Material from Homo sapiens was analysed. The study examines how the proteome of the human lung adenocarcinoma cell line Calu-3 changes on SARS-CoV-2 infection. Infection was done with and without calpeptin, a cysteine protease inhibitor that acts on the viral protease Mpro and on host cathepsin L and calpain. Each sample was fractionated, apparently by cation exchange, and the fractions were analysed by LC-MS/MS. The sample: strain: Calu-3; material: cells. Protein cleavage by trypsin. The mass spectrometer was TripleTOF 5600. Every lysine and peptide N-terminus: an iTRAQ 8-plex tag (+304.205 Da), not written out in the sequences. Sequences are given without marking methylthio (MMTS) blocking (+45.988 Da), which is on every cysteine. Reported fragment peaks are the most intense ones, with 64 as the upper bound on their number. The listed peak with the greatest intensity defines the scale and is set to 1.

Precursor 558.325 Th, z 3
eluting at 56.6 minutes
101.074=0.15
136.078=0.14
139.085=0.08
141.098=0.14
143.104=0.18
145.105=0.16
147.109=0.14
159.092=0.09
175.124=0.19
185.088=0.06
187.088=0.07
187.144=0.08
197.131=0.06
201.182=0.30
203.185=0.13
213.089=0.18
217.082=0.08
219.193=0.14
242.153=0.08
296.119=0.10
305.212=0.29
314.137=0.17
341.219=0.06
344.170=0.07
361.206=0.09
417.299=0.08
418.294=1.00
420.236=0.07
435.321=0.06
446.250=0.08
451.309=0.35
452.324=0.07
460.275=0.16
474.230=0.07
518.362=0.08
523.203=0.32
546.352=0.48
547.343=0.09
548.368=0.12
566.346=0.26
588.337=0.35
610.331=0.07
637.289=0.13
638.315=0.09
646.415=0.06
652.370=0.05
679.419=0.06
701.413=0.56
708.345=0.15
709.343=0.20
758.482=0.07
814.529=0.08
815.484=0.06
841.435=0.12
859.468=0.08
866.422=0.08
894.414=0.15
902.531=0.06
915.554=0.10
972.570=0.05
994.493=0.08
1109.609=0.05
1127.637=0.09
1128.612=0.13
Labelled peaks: 460.275 y3, 588.337 y4, 701.413 y5, 915.554 y7, 1127.637 y9, 418.294 b1, 546.352 b2, 859.468 b5, 972.570 b6, 344.170 y2-17, 1109.609 y9-18, 518.362 a2, 314.137 int(PDT), 341.219 int(IQV), 159.092 W immonium, 305.212 cleaved tag
Putative IDs:
1. IQPDTIIQVWR: 99%
PTMs: only the fixed ones | Calculated mass: 1671.9615 Da | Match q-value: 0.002 | Protein: Beta-hexosaminidase subunit alpha (HEXA, P06865) | Location: 383-393 | Order not fixed by the main ion series: P3-D4, V9-R11